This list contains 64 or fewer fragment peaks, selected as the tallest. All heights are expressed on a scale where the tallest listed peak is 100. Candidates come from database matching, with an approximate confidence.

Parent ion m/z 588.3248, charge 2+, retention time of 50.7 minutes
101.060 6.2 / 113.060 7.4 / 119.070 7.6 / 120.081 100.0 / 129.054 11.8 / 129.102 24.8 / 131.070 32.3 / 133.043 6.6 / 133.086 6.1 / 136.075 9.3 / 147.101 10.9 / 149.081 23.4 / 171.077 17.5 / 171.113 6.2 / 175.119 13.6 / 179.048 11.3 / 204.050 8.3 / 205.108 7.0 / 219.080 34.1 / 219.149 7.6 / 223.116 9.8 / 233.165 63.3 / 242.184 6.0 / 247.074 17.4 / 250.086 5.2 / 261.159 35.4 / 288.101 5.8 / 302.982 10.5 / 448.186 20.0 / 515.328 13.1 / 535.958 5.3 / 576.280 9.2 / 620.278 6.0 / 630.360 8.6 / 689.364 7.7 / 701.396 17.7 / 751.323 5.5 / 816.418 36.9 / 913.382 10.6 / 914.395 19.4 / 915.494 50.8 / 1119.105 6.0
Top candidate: IFVDADQIVR, 0.50; or LFVDADQIVR, 0.50
These differ only by I and L, which have the same mass.
Neutral mass: 1174.635 Da
Fragment annotation (best match): 175.119 y1; 515.328 y4; 630.360 y5; 701.396 y6; 816.418 y7; 915.494 y8; 261.159 b2; 233.165 a2; 120.081 immonium F

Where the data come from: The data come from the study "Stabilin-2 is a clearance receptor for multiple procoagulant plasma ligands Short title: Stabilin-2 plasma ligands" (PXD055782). Origin (species): Homo sapiens. Conditions of this sample: material: cultured cells incubated with human plasma; treatment: human plasma and biotin (TurboID proximity labeling); extract: streptavidin pull-down of biotinylated proteins. The digesting enzyme was trypsin. Instrument used: Q Exactive. Fragmentation used: HCD.